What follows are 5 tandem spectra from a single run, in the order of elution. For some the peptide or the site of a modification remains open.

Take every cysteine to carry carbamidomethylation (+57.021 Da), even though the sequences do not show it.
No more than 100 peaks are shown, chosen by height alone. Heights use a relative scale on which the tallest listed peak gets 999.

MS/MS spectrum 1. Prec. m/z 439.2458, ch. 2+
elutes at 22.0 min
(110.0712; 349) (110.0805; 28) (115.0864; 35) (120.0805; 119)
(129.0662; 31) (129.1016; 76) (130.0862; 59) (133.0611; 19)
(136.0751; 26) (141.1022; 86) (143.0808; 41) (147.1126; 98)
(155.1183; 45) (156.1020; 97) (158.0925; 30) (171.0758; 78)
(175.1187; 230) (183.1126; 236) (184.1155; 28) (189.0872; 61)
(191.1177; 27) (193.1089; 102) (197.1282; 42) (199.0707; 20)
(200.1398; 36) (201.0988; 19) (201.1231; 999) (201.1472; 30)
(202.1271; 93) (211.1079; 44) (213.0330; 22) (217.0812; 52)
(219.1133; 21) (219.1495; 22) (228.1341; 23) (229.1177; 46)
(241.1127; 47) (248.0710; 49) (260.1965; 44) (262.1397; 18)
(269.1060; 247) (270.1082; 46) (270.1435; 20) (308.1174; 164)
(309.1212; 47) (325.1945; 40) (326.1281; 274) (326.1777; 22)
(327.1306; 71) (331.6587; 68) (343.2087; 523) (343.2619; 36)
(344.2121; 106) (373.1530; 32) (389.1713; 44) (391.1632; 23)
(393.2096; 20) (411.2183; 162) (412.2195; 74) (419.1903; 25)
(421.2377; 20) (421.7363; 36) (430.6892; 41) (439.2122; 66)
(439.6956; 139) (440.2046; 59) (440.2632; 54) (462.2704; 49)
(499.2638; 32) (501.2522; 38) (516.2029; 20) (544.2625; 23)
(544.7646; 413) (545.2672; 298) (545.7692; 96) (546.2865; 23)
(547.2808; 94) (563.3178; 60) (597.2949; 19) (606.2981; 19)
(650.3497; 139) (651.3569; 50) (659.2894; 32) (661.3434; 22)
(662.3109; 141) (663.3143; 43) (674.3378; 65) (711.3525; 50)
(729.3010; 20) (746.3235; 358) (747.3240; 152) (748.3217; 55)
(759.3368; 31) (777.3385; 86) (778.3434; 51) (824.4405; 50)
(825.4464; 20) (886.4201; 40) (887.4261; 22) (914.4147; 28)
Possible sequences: no reliable match

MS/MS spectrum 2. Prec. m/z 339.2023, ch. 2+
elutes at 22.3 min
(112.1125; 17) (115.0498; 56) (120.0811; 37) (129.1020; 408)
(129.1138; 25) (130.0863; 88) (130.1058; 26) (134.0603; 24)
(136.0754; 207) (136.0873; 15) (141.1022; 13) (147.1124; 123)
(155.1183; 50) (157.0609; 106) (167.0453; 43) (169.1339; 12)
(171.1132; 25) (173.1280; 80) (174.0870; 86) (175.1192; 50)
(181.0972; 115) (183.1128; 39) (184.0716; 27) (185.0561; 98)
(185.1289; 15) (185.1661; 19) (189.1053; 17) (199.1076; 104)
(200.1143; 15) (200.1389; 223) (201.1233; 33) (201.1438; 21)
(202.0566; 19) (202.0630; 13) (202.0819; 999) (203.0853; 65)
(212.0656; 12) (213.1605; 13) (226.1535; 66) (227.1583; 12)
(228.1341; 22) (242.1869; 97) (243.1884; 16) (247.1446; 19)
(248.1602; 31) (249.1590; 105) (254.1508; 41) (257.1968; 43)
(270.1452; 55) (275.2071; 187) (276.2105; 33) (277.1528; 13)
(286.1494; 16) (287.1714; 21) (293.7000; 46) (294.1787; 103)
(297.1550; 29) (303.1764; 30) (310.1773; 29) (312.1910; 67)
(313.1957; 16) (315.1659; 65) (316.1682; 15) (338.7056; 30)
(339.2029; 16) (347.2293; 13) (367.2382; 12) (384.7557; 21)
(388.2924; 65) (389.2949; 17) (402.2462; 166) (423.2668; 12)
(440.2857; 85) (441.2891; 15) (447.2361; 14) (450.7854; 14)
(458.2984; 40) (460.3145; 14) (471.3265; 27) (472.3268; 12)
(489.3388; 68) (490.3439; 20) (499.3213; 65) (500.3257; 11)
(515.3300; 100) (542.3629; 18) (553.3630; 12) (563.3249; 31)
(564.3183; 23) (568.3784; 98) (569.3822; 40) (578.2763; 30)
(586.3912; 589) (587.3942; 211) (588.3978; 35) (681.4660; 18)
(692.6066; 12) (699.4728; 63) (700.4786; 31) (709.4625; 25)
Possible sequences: unknown
A peptide near this m/z would explain some peaks: ISNIPTIKK, charge 3, m/z 338.55; its peaks: y1+ 147.1124, b2+ 201.1233, y2+ 275.2071, b3+ 315.1659, y3+ 388.2924, y4+ 489.3388, y5+ 586.3912, y6+ 699.4728

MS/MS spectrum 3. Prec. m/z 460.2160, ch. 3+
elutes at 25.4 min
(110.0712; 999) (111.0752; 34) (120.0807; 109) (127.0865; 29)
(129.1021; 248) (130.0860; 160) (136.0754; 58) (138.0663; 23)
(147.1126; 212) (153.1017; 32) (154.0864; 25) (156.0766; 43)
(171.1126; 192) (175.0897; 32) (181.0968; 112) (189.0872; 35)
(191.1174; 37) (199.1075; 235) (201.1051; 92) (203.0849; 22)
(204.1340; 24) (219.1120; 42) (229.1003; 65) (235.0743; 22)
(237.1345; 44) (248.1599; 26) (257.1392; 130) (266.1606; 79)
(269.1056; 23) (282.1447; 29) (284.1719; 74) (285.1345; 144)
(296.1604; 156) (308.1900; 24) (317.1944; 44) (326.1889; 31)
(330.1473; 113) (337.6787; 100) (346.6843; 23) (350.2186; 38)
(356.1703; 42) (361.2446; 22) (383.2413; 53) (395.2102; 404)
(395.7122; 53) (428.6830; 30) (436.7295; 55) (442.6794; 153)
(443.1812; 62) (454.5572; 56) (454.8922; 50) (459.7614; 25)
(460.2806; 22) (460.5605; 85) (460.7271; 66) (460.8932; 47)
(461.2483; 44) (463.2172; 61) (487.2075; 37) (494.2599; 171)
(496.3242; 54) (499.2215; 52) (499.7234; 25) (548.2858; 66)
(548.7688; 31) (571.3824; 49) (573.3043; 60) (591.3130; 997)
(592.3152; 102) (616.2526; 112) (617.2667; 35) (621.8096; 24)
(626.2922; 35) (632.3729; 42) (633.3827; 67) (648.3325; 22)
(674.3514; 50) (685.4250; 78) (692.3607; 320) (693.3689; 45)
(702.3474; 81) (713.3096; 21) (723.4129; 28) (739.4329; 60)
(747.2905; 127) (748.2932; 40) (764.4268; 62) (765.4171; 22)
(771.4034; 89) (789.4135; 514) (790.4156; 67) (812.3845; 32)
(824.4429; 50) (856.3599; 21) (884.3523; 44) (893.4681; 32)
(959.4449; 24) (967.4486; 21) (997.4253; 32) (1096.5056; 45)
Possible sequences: no reliable match
A peptide near this m/z would explain some peaks: MPTPPSYK, charge 2, m/z 460.73; its peaks: y1+ 147.1126, b2+ 229.1003, b3+ 330.1473, y4+ 494.2599, y5+ 591.3130, y6+ 692.3607, y7+ 789.4135

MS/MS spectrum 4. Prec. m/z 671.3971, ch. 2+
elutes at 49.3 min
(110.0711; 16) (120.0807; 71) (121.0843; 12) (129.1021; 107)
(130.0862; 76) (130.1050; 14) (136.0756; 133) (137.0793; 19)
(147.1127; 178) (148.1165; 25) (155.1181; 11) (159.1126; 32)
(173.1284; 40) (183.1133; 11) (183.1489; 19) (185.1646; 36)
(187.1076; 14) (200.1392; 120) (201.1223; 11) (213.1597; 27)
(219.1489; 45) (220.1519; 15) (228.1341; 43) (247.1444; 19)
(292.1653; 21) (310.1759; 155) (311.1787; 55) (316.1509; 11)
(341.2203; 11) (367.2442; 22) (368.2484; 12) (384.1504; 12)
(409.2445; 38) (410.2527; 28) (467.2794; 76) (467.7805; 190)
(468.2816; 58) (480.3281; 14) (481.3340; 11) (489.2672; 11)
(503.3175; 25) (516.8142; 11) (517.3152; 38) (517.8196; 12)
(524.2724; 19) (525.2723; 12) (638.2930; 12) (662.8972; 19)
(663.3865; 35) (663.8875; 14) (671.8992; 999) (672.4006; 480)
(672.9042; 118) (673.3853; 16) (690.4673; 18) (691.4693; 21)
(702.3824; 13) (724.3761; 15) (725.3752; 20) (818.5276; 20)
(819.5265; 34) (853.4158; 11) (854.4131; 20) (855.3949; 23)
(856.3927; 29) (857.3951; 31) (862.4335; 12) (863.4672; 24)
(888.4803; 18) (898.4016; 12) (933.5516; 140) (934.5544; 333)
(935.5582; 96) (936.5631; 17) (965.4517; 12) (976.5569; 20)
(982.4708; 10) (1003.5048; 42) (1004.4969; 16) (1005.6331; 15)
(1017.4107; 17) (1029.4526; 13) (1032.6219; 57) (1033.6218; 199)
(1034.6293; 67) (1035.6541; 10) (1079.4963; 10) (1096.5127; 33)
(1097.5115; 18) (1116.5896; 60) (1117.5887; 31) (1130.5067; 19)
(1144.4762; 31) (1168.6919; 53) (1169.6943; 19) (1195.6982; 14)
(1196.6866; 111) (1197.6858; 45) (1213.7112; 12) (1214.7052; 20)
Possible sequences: no peptide assigned

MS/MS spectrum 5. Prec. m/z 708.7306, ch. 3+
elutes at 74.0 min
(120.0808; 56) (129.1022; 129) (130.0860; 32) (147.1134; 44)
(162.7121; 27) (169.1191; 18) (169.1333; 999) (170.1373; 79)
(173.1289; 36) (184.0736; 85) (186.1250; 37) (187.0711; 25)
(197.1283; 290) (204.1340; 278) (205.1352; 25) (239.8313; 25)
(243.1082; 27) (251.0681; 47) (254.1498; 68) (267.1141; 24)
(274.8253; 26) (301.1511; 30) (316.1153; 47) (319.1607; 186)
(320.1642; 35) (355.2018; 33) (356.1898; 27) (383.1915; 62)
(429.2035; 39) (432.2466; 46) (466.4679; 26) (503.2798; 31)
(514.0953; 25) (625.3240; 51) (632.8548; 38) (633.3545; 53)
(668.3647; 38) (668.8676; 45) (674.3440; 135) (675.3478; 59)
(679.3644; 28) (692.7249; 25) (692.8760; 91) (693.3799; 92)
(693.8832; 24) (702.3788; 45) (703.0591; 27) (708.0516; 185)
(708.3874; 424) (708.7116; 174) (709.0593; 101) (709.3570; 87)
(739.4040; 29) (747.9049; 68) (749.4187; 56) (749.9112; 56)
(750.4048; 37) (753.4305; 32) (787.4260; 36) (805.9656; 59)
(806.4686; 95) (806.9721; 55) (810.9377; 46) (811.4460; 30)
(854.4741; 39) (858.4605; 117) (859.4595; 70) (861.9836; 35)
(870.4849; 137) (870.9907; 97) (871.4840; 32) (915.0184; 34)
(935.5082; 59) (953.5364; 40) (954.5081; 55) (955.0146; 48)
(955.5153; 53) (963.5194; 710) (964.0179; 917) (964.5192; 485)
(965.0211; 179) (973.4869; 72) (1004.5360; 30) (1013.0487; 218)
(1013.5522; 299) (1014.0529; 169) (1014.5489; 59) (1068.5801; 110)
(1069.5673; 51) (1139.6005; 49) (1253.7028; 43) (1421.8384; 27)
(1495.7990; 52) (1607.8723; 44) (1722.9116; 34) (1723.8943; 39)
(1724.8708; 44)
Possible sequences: unidentified

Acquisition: Organisms in this study: Homo sapiens and Mus musculus. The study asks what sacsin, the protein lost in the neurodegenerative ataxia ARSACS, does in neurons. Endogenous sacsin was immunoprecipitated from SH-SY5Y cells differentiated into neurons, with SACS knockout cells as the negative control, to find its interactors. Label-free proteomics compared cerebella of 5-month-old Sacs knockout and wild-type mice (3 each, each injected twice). Experimental condition: strain: C57BL/6; material: cerebellum; genotype: wild type; extract: whole tissue lysate (8 M urea); method: Orbitrap Exploris 480. Cleavage enzyme: trypsin. The experiment used HCD for fragmentation.